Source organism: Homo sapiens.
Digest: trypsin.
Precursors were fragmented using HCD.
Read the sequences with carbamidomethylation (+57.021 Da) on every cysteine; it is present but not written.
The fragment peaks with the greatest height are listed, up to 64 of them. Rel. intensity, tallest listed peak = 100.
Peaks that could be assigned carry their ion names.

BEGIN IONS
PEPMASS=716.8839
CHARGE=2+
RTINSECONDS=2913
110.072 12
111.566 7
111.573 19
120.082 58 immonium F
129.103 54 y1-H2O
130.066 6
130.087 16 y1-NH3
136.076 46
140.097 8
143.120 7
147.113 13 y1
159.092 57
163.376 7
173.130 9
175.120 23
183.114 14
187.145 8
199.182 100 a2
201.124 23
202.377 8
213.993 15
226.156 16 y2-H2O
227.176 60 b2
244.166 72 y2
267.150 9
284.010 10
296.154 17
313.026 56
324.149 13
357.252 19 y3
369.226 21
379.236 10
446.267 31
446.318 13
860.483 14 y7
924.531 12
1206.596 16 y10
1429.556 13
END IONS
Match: LLAN(deam)CFQVEIPK (confidence 85%)
Elemental formula: C65H105N15O19S | Theoretical neutral mass: 1431.7432 Da | Cleavages seen: 5 of 11 | Protein: Protein argonaute-3 (AGO3, Q9H9G7) | Residues: 32-43 | Measured neutral mass: 1431.753 Da | Order taken from the database: A3-C5, F6-E9